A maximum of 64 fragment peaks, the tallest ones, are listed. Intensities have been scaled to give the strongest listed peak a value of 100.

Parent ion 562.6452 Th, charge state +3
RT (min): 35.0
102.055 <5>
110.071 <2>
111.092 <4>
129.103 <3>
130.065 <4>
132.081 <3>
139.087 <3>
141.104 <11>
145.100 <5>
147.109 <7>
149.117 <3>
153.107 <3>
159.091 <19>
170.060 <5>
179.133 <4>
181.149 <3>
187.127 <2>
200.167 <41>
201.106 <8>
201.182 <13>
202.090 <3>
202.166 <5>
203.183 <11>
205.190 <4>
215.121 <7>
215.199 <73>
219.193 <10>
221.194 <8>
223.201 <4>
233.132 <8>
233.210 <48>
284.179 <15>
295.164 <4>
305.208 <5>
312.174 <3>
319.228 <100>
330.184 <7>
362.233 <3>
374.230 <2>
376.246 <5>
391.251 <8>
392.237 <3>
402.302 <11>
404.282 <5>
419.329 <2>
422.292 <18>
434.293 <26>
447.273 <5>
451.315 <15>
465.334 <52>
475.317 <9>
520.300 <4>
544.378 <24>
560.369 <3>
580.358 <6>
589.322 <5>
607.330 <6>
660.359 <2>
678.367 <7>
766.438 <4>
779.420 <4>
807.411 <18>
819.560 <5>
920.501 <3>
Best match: [+304.2054]-SQSAEIWEK[+304.2054]
Estimated confidence: firm
Could also be: none
Modified residues: an iTRAQ 8-plex tag on the N-terminus and an iTRAQ 8-plex tag on K9
Molecular formula: C61[13C]14H120N18[15N]2O23
Mass error: -6.4 ppm
Matched intensity: 18%
Cleavages seen: 8 of 8
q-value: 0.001
Observed mass: 1684.914 Da
Order taken from the database: none
Matched peaks:
102.055 <5> [immonium E]
110.071 <2> [?]
111.092 <4> [?]
129.103 <3> [?]
130.065 <4> [?]
132.081 <3> [?]
139.087 <3> [?]
141.104 <11> [?]
145.100 <5> [?]
147.109 <7> [?]
149.117 <3> [?]
153.107 <3> [?]
159.091 <19> [immonium W]
170.060 <5> [?]
179.133 <4> [?]
181.149 <3> [?]
187.127 <2> [?]
200.167 <41> [?]
201.106 <8> [?]
201.182 <13> [?]
202.090 <3> [?]
202.166 <5> [?]
203.183 <11> [?]
205.190 <4> [?]
215.121 <7> [?]
215.199 <73> [?]
219.193 <10> [?]
221.194 <8> [?]
223.201 <4> [?]
233.132 <8> [?]
233.210 <48> [?]
284.179 <15> [?]
295.164 <4> [?]
305.208 <5> [intact tag]
312.174 <3> [?]
319.228 <100> [?]
330.184 <7> [?]
362.233 <3> [?]
374.230 <2> [?]
376.246 <5> [?]
391.251 <8> [?]
392.237 <3> [b1]
402.302 <11> [?]
404.282 <5> [?]
419.329 <2> [?]
422.292 <18> [?]
434.293 <26> [y1-NH3]
447.273 <5> [?]
451.315 <15> [y1]
465.334 <52> [?]
475.317 <9> [?]
520.300 <4> [b2]
544.378 <24> [?]
560.369 <3> [?]
580.358 <6> [y2]
589.322 <5> [b3-H2O]
607.330 <6> [b3]
660.359 <2> [b4-H2O]
678.367 <7> [b4]
766.438 <4> [y3]
779.420 <4> [a5]
807.411 <18> [b5]
819.560 <5> [?]
920.501 <3> [b6]

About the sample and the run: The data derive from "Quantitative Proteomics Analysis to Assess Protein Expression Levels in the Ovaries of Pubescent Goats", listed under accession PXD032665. Species of origin: Capra hircus. Sample conditions: strain: Anhui white goat; material: ovary; itraq mix: prepubertal and pubertal ovaries. Digestion of the proteins employed trypsin. Spectra from Q Exactive HF.